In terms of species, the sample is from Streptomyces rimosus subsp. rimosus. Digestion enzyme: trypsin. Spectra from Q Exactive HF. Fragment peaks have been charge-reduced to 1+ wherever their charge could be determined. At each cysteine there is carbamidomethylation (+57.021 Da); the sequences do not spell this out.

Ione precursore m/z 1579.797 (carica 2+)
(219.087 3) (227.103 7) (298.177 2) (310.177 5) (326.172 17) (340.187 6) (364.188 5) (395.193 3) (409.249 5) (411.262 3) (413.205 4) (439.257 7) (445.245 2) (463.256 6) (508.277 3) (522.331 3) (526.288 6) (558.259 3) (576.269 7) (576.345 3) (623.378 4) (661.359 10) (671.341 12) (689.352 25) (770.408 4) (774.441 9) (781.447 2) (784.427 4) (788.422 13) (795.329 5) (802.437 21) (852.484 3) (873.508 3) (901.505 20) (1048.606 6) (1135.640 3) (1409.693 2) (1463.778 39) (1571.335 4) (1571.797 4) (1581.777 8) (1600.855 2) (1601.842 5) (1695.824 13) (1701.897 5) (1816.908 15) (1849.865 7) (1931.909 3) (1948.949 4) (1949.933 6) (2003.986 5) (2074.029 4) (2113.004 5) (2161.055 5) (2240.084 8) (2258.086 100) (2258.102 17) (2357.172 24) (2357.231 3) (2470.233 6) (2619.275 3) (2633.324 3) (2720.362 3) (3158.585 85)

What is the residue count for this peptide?
31 residues in total.

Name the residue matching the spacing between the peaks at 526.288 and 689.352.
The peaks are 163.064 apart, matching tyrosine (Y) with residue mass 163.063.

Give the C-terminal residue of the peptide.
Lysine, i.e. K.

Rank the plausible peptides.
{"LPEVSYIVPSAADSEHPGSSSPVASATIVYK": "99%"}

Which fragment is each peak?
int(PE): 227.10
y2: 310.18
int(PEV): 326.17
b3: 340.19
int(SYI): 364.19
y3: 409.25
a4: 411.26
int(PEVS): 413.21
b4: 439.26
int(VSYI): 463.26
b5-H2O: 508.28
y4: 522.33
b5: 526.29
int(PEVSY): 576.27
y5: 623.38
a6: 661.36
b6-H2O: 671.34
b6: 689.35
a7: 774.44
y7: 781.45
b7-H2O: 784.43
b7: 802.44
y8: 852.48
a8: 873.51
b8: 901.51
y10: 1048.61
y11: 1135.64
y15: 1463.78
b16: 1695.82
y18: 1816.91
y21: 2074.03
y22: 2161.06
y23-H2O: 2240.08
y23: 2258.09
y24: 2357.17
y25: 2470.23
b27-H2O: 2619.28
y26: 2633.32
y27: 2720.36
p: 3158.59